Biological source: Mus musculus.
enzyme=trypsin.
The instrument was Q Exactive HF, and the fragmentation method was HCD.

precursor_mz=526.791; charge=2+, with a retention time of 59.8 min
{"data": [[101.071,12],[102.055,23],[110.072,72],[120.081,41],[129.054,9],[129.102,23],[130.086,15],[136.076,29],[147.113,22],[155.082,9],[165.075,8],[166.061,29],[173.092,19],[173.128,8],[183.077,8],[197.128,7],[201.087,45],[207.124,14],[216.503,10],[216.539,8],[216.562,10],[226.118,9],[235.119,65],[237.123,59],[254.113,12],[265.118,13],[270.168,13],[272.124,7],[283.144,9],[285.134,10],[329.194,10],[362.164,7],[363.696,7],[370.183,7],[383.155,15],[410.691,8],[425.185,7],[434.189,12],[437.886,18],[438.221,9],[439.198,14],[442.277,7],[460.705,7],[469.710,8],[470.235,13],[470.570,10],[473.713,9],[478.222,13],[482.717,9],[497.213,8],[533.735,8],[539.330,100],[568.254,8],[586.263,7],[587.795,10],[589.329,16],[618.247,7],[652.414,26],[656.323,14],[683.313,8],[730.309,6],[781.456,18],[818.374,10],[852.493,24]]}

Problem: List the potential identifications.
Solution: EAAELPLGPR
How sure: near certain, 99%
Not ruled out: none close

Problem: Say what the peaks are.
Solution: y3 at 329.194; y4 at 442.277; y5 at 539.330; y5^2 at 270.168; y6 at 652.414; y7 at 781.456; y8 at 852.493; b2 at 201.087; b3 at 272.124; b2-18 at 183.077; b3-18 at 254.113; b4-18 at 383.155; a1 at 102.055; a2 at 173.092